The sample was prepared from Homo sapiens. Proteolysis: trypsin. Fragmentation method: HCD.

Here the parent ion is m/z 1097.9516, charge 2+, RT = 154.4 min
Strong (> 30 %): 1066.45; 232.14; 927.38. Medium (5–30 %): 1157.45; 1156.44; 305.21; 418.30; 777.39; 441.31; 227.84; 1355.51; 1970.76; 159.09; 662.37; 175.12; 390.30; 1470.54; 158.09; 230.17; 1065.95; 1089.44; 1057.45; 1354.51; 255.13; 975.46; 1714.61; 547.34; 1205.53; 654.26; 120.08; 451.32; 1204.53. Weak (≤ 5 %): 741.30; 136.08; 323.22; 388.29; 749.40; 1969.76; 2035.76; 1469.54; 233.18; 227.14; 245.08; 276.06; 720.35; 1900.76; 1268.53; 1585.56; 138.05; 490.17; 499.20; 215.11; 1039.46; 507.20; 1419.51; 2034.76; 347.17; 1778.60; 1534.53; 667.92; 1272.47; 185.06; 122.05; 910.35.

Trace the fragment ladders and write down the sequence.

Taking the precursor at m/z 1097.9516 with its charge of 2+, we get a neutral mass of 2193.889 Da.

With water plus a proton (19.018) as the starting point, the y ladder from the C-terminus reads:
y1 175.12: +156.10 = R
y2 232.14: +57.02 = G
y3 347.17: +115.03 = D
y4 507.20: +160.03 = C(+57.02)
y5 654.26: +147.06 = F
y6 741.30: +87.04 = S
y7 927.38: +186.08 = W
y? 1156.44: +229.06 = a gap that may be D + N (this step gives no order)
What is left from the last y ion to MH+: 1038.46 = a gap of unknown composition

We read the b series from the N-terminus, starting from a proton (1.007):
b1 418.30: +417.29 = L/I with the terminal +304.21
b2 547.34: +129.04 = E
b3 662.37: +115.03 = D
b4 777.39: +115.02 = D
b6 1039.46: +262.07 = a gap that may be D + M(+15.99), or M + M (this step gives no order)
b? 1268.53: +229.07 = a gap that may be D + N (this step gives no order)

So far the sequence reads [TMTpro]-LEDD<262.07><229.07>WSFC[Carbamidomethyl]DGR, with masses in place of the unread parts. I and L are not distinguished.

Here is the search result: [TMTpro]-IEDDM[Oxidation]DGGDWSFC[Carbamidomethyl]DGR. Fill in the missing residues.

M[Oxidation]D weighs 262.062, for the gap of 262.07.
GGD weighs 229.070, for the gap of 229.07.
Calculated mass 2193.890 Da; observed 2193.889 Da.

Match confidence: confident, 99%
What each peak is:
m/z 175.12: y(1)
m/z 232.14: y(2)
m/z 347.17: y(3)
m/z 507.20: y(4)
m/z 654.26: y(5)
m/z 741.30: y(6)
m/z 927.38: y(7)
m/z 1156.44: y(10)
m/z 418.30: b(1)
m/z 547.34: b(2)
m/z 662.37: b(3)
m/z 777.39: b(4)
m/z 1039.46: b(6)
m/z 1268.53: b(9)
m/z 158.09: y(1)-NH3
m/z 215.11: y(2)-NH3
m/z 490.17: y(4)-NH3
m/z 910.35: y(7)-NH3
m/z 1354.51: y(12)-CH4SO
m/z 1469.54: y(13)-CH4SO
m/z 975.46: b(6)-CH4SO
m/z 1204.53: b(9)-CH4SO
m/z 390.30: a(1)
m/z 749.40: a(4)
m/z 1065.95: p-CH4SO^2
m/z 1089.44: p-NH3^2
m/z 120.08: F immonium
m/z 159.09: W immonium
m/z 305.21: tag ion
m/z 1157.45: y(10)+i
m/z 1205.53: b(9)-CH4SO+i